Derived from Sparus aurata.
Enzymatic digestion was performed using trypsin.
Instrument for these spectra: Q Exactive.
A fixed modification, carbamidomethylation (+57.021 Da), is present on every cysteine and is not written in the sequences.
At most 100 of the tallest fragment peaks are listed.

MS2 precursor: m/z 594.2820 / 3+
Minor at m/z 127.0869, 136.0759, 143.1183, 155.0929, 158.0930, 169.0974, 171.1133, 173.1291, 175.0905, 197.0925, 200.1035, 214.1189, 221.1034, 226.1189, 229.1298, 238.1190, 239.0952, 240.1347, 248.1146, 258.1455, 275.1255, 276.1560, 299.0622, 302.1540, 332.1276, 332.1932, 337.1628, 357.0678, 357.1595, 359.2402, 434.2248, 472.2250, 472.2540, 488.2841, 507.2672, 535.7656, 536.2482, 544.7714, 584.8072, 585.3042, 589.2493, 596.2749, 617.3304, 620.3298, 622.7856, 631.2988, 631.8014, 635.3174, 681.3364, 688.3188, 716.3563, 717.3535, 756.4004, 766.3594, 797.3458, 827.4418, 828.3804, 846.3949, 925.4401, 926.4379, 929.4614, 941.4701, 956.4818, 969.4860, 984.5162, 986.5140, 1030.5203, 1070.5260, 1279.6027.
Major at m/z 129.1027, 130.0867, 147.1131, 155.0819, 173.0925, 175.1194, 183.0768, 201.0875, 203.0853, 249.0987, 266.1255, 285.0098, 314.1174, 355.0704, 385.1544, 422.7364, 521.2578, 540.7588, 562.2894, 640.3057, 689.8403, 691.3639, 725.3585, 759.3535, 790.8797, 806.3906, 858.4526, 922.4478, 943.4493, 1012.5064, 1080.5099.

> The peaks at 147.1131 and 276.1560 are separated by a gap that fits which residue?
The residue matching the gap of 129.0429 is glutamate (E), residue mass 129.0426.

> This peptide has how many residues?
Length: 17 residues.

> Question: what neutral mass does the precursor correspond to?
By the relation M = (m/z − 1.00728) × 3, M is 1779.824 Da.

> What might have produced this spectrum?
EAMAVAQHHDAVSGTEK
P(correct): 0.99

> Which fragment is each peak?
314.1174 [b3-H2O], 943.4493 [y9], 640.3057 [y12^2], 129.1027 [y1-H2O], 201.0875 [b2], 725.3585 [y14^2], 689.8403 [y13^2], 173.0925 [a2], 385.1544 [b4-H2O], 806.3906 [y8], 540.7588 [y10^2], 266.1255 [QH internal], 521.2578 [y5], 147.1131 [y1], 1080.5099 [y10], 203.0853 [AM internal], 183.0768 [b2-H2O], 130.0867 [y1-NH3], 691.3639 [y7], 790.8797 [y15^2], 472.2250 [y9^2], 175.0905 [AM-CO internal], 171.1133 [AV internal], 143.1183 [AV-CO internal], 258.1455 [y2-H2O], 596.2749 [y11-NH3^2], 332.1276 [b3], 620.3298 [y6], 276.1560 [y2], 337.1628 [AQH internal], 434.2248 [y4], 631.8014 [y12-H2O^2+i], 631.2988 [y12-H2O^2], 200.1035 [AQ internal], 716.3563 [y14-H2O^2], 275.1255 [HH internal], 302.1540 [y6-NH3^2], 926.4379 [y9-H2O+i], 925.4401 [y9-H2O], 1279.6027 [y12]

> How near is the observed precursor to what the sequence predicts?
We calculate m/z 594.2809, so the error is +1.8 ppm.

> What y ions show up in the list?
y1, y2, y4, y5, y6, y7, y8, y9, y10, y12, y13, y14 and y15.

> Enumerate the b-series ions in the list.
b2 and b3.

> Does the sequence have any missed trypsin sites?
Zero.